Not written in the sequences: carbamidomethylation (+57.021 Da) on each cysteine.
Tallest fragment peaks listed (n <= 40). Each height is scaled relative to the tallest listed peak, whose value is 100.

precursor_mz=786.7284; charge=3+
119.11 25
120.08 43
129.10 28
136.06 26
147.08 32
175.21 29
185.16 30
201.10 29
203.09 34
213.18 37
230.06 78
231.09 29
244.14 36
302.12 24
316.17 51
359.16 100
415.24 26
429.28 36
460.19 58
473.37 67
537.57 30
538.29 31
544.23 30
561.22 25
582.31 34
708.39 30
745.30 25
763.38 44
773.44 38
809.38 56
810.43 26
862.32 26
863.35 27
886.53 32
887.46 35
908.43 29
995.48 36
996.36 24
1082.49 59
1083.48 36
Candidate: TQYEAGLVTEALSSVTFTTPDK [near certain, 99%]
Modified residues: none
Error: -0.2 ppm
Intensity explained: 57%
Bonds covered: 13 of 21
Organism: Salmonella phage
Neutral mass: 2357.163 Da
Marked peaks:
147.08  y1
359.16  y3
460.19  y4
561.22  y5
708.39  y6
809.38  y7
908.43  y8
995.48  y9
1082.49  y10
230.06  b2
763.38  b7
862.32  b8
582.31  b11²⁺
129.10  y1-H2O
544.23  y5-NH3
745.30  b7-H2O
120.08  imm(F)
136.06  imm(Y)
810.43  y7+i
996.36  y9+i
1083.48  y10+i

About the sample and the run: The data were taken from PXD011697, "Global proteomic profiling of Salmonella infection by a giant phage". The sample under study is from Salmonella phage SPN3US. Enzyme used for proteolysis: trypsin. Instrument: Orbitrap Fusion Lumos. Fragment tolerance: 0.5 m/z.